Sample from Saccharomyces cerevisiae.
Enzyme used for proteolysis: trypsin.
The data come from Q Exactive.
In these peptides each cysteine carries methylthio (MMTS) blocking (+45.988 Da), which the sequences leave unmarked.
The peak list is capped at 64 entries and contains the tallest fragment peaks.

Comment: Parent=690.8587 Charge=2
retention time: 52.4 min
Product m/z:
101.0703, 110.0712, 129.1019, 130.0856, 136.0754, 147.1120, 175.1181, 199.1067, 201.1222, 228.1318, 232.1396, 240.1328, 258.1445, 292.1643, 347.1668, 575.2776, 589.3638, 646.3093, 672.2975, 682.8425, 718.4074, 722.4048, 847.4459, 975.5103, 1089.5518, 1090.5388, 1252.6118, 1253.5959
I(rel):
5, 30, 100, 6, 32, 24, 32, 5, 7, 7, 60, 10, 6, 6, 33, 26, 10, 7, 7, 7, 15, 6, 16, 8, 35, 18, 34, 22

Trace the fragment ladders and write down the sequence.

Precursor m/z 690.8587 at 2+ works out to 1379.703 Da neutral mass.

Starting from water plus a proton (19.018), the y series reads from the C-terminus:
y1 175.1181: +156.1003 = R
y? 589.3638: +414.2457 = a gap that this step does not resolve
y? 718.4074: +129.0436 = E
y? 847.4459: +129.0385 = E
y? 975.5103: +128.0644 = Q
y? 1089.5518: +114.0415 = N
y? 1252.6118: +163.0600 = Y
Intact peptide (MH+) less the final y ion: 128.10 = K

So far the sequence reads KYNQEE[414.2457 Da]R, with masses in place of the unread parts.

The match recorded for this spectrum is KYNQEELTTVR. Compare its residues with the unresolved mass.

414.2457 Da is LTTV, whose residues add up to 414.248.
Calculated mass 1379.704 Da; observed 1379.703 Da.

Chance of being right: 99%
Ion assignments: imm. Q at 101.07, imm. Y at 136.08, y1+ at 175.12, b2+ at 292.16, y5+ at 589.36, y6+ at 718.41, y7+ at 847.45, y8+ at 975.51, y9+ at 1089.55, y10+ at 1252.61